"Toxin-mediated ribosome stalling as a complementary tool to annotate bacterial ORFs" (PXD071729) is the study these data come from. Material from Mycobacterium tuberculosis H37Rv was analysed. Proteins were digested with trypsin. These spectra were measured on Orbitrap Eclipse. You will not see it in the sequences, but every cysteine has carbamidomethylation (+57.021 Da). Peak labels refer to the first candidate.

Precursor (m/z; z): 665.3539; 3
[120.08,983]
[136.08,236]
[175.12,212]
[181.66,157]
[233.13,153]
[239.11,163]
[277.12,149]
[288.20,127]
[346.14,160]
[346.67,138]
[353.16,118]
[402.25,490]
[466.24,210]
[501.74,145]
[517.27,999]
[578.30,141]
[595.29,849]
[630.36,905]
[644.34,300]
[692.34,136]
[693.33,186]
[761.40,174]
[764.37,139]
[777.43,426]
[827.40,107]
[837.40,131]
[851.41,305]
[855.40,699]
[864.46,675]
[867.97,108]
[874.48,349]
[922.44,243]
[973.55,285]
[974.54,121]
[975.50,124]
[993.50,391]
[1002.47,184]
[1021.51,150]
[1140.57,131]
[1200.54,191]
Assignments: {"175.12": "y1", "578.30": "y5", "693.33": "y6", "764.37": "y7", "851.41": "y8", "922.44": "y9", "1021.51": "y10", "761.40": "b7", "874.48": "b8", "973.55": "b9", "644.34": "y13-NH3^2", "120.08": "Imm-F", "136.08": "Imm-Y"}
Peptide matches:
  YREGLAALVVASADGQAFR 0.99
Mods: none
Formula: C88H140N26O27
Theoretical neutral mass: 1993.0381 Da
Explained intensity: 31%
Backbone bonds with an ion: 9 of 18
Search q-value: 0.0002
Taxon: Mycobacterium tuberculosis
Neutral mass: 1993.040 Da
Residues the ladder does not order: Y1-A7, G15-F18